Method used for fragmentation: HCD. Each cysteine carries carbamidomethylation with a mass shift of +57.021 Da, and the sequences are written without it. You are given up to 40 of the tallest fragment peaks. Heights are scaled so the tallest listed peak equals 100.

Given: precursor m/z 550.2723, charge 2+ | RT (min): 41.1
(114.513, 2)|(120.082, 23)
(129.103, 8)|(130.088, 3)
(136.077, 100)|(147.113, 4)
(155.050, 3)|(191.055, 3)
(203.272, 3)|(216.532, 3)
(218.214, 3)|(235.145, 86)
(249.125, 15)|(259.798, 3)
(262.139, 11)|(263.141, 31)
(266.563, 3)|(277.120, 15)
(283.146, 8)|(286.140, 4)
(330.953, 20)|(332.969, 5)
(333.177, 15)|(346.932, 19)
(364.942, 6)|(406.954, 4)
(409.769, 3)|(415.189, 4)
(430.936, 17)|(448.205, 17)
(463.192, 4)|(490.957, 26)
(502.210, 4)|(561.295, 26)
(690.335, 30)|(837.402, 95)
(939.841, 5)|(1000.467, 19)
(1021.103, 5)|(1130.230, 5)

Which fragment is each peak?
147.113 y1 +K, 262.139 y2 +D, 333.177 y3 +A, 448.205 y4 +D, 561.295 y5 +L, 690.335 y6 +E, 837.402 y7 +F, 1000.467 y8 +Y, 263.141 b2 +VY, 129.103 y1-H2O, 130.088 y1-NH3, 235.145 a2, 249.125 int FE-CO, 277.120 int FE, 120.082 immonium F, 136.077 immonium Y

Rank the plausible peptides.
VYFELDADK
Assignment confidence: 99%

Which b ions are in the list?
b2.

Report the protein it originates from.
Sister chromatid cohesion protein DCC1 (DSCC1, Q9BVC3), residues 259 to 267.

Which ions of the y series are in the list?
y1, y2, y3, y4, y5, y6, y7 and y8.

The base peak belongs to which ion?
The m/z 136.077 peak is immonium Y, meaning the immonium ion of tyrosine.